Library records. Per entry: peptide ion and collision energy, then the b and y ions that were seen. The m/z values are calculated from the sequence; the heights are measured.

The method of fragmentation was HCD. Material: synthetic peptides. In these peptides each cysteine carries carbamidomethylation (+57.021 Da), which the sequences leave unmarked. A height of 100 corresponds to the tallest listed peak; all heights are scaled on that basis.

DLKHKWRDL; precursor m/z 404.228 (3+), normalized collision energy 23
[132.102] 9 y1
[229.118] 7 b2
[247.640] 6 b4^2
[311.687] 20 b5^2
[359.206] 34 y5^2
[403.230] 7 y3
[427.735] 52 y6^2
[482.777] 7 b7^2
[491.783] 100 y7^2
[494.272] 7 b4
[540.291] 14 b8^2
[548.325] 22 y8^2
[589.309] 42 y4
[717.404] 14 y5
[854.463] 4 y6

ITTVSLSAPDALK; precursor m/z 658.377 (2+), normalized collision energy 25
[147.113] 4 y1
[215.139] 22 b2
[260.197] 2 y2
[316.187] 9 b3
[331.234] 3 y3
[351.195] 1 y7^2
[407.737] 1 y8^2
[415.255] 8 b4
[446.261] 1 y4
[451.253] 1 y9^2
[500.787] 2 y10^2
[502.287] 6 b5
[543.314] 24 y5
[551.311] 5 y11^2
[601.835] 4 y12^2
[614.351] 26 y6
[701.383] 65 y7
[773.440] 1 b8
[814.467] 30 y8
[901.499] 100 y9
[985.520] 1 b10
[1000.567] 20 y10
[1056.557] 1 b11
[1101.615] 33 y11
[1169.641] 1 b12
[1202.663] 7 y12

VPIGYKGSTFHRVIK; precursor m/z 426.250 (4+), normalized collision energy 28
[147.113] 11 y1
[197.128] 4 b2
[260.197] 3 y2
[300.852] 1 y7^3
[310.213] 1 b3
[326.716] 3 y5^2
[329.863] 1 y8^3
[348.870] 1 y9^3
[358.211] 1 b7^2
[359.265] 1 y3
[367.234] 1 b4
[391.568] 1 y10^3
[400.250] 3 y6^2
[445.923] 2 y11^3
[448.579] 3 b12^3
[450.774] 3 y7^2
[464.930] 26 y12^3
[481.602] 1 b13^3
[494.290] 3 y8^2
[502.624] 32 y13^3
[515.366] 4 y4
[519.296] 1 b14^3
[522.801] 18 y9^2
[534.975] 100 y14^3
[586.849] 9 y10^2
[652.425] 5 y5
[668.380] 3 y11^2
[672.365] 3 b12^2
[696.891] 47 y12^2
[715.414] 1 b7
[753.433] 14 y13^2
[799.494] 2 y6
[900.541] 1 y7
[987.573] 1 y8
[1044.595] 3 y9
[1172.690] 1 y10

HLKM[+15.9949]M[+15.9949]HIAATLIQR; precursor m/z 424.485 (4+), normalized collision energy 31
[175.119] 39 y1
[208.634] 12 y3^2
[251.150] 25 b2
[303.178] 86 y2
[332.170] 4 b8^3
[390.553] 2 y10^3
[405.691] 24 b6^2
[416.262] 100 y3
[462.233] 19 b7^2
[497.752] 16 b8^2
[529.346] 22 y4
[533.270] 20 b9^2
[583.794] 16 b10^2
[585.327] 3 y10^2
[630.393] 3 y5
[701.430] 4 y6
[810.375] 3 b6

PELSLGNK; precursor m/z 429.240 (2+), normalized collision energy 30
[147.113] 41 y1
[216.134] 5 y4^2
[227.103] 90 b2
[261.156] 16 y2
[318.177] 20 y3
[340.187] 19 b3
[427.219] 9 b4
[431.261] 12 y4
[518.293] 46 y5
[540.303] 6 b5
[597.324] 4 b6
[631.377] 100 y6
[760.420] 70 y7

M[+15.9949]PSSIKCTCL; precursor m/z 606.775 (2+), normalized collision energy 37
[132.102] 27 y1
[245.095] 84 b2
[292.133] 100 y2
[332.127] 17 b3
[393.180] 18 y3
[419.159] 10 b4
[532.244] 5 b5
[533.257] 10 y9^2
[553.211] 20 y4
[681.306] 76 y5
[794.390] 17 y6
[881.422] 25 y7
[921.417] 3 b8
[968.454] 34 y8
[1065.507] 17 y9

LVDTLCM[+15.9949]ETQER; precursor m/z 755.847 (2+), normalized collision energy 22
[175.119] 15 y1
[213.160] 38 b2
[304.162] 21 y2
[328.187] 29 b3
[429.234] 29 b4
[432.220] 19 y3
[485.192] 10 y7^2
[533.268] 22 y4
[541.734] 11 y8^2
[542.318] 26 b5
[592.258] 15 y9^2
[649.771] 69 y10^2
[662.310] 17 y5
[699.305] 13 y11^2
[702.349] 8 b6
[809.346] 28 y6
[849.384] 5 b7
[969.376] 100 y7
[978.427] 7 b8
[1079.475] 5 b9
[1082.460] 25 y8
[1183.508] 20 y9
[1207.533] 5 b10
[1298.535] 52 y10
[1336.576] 5 b11
[1397.604] 1 y11

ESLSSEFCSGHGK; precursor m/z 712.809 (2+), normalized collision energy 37
[147.113] 62 y1
[204.134] 60 y2
[217.082] 94 b2
[341.193] 81 y3
[398.215] 55 y4
[485.247] 34 y5
[645.277] 86 y6
[792.346] 97 y7
[921.388] 48 y8
[1008.420] 100 y9
[1095.452] 80 y10

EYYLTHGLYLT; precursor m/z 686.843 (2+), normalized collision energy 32
[120.066] 100 y1
[233.150] 53 y2
[293.113] 69 b2
[864.389] 37 b7
[977.473] 89 b8
[1080.572] 21 y9
[1140.536] 85 b9

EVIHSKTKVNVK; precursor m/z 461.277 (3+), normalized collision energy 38
[147.113] 100 y1
[229.118] 21 b2
[230.150] 21 y4^2
[240.134] 13 b4^2
[246.181] 43 y2
[360.224] 36 y3
[398.222] 23 b7^2
[452.285] 16 y8^2
[459.293] 39 y4
[511.803] 28 b9^2
[520.814] 40 y9^2
[587.388] 11 y5
[688.435] 27 y6
[816.530] 14 y7
[903.562] 37 y8

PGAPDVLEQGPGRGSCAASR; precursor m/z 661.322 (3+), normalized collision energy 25
[155.081] 16 b2
[175.119] 1 y1
[226.119] 35 b3
[323.171] 1 b4
[438.198] 4 b5
[537.267] 2 b6
[538.257] 4 y11^2
[602.286] 9 y12^2
[666.807] 10 y13^2
[723.349] 17 y14^2
[772.884] 15 y15^2
[830.397] 9 y16^2
[878.923] 100 y17^2
[914.442] 13 y18^2
[942.953] 26 y19^2

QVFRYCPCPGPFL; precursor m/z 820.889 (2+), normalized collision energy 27
[228.134] 5 b2
[279.170] 4 y2
[375.203] 1 b3
[376.223] 30 y3
[427.703] 1 b6^2
[433.245] 6 y4
[476.229] 2 b7^2
[530.297] 100 y5
[531.304] 22 b4
[556.244] 7 b8^2
[604.771] 1 b9^2
[633.281] 11 b10^2
[633.792] 6 y10^2
[681.808] 5 b11^2
[690.328] 5 y6
[694.367] 6 b5
[755.342] 6 b12^2
[787.381] 20 y7
[854.398] 32 b6
[947.411] 4 y8
[951.451] 3 b7
[1111.481] 73 b8
[1208.534] 1 b9
[1265.555] 32 b10
[1266.576] 19 y10
[1413.644] 8 y11
[1512.713] 1 y12

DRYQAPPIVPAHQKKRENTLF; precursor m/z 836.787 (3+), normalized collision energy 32
[166.086] 6 y1
[272.135] 7 b2
[279.170] 4 y2
[317.651] 12 b5^2
[366.177] 67 b6^2
[414.704] 46 b7^2
[471.246] 12 b8^2
[520.780] 8 b9^2
[563.257] 3 b4
[569.306] 3 b10^2
[582.330] 5 y9^2
[634.294] 50 b5
[650.860] 35 y10^2
[673.354] 8 b12^2
[686.378] 7 y11^2
[731.347] 4 b6
[734.905] 100 y12^2
[737.383] 12 b13^2
[779.405] 12 y6
[784.439] 9 y13^2
[801.431] 6 b14^2
[889.507] 5 y15^2
[907.500] 19 y7
[938.034] 24 y16^2
[941.484] 61 b8
[973.552] 4 y17^2
[1035.595] 25 y8
[1040.552] 71 b9
[1065.072] 5 b18^2
[1163.653] 27 y9
[1208.642] 19 b11
[1300.712] 6 y10
[1371.749] 5 y11
[1468.802] 18 y12

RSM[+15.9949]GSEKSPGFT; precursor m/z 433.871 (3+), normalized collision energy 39
[120.066] 100 y1
[196.092] 6 b3^2
[244.140] 8 b2
[267.134] 6 y2
[391.176] 6 b3
[396.687] 1 b7^2
[421.208] 5 y4
[440.203] 7 b8^2
[448.197] 6 b4
[508.240] 4 y5
[535.229] 6 b5
[664.272] 21 b6
[792.367] 4 b7
[879.399] 2 b8